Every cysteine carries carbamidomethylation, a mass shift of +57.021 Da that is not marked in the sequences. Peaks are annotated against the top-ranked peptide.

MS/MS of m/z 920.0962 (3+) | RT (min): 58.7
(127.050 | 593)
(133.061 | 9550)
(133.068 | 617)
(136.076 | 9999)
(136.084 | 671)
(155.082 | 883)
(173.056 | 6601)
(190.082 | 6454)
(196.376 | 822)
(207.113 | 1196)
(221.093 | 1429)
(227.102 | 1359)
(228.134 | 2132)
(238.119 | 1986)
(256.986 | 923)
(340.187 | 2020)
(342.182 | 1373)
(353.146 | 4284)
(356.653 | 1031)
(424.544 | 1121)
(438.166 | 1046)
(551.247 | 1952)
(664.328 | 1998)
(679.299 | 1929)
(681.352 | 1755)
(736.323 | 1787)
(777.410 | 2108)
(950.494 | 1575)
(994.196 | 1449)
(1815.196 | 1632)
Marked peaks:
- 133.061: y_1 +N
- 190.082: y_2 +G
- 353.146: y_3 +Y
- 679.299: y_7
- 736.323: y_8 +G
- 228.134: b_2 +IN
- 342.182: b_3 +N
- 681.352: b_6 +PEL
- 173.056: y_2-NH3
- 551.247: b_5-NH3
- 664.328: b_6-NH3
- 777.410: b_7-NH3
- 155.082: GP internal
- 221.093: YG internal
- 227.102: PE internal
- 340.187: PEL internal
- 136.076: immonium Y
Sequences that fit:
1) INNPELLGQYM[+15.9949]IDAGTEFGPGTAYGN: 90%
Mods: oxidation on M11 | Elemental formula: C121H180N30O42S | Mass error: +2.7 ppm | Observed mass: 2757.267 Da | Residues the ladder does not order: I1-N2, P4-L6, L7-F18, P20-A23

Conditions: The origin of the sample is Homo sapiens. Method used for fragmentation: HCD.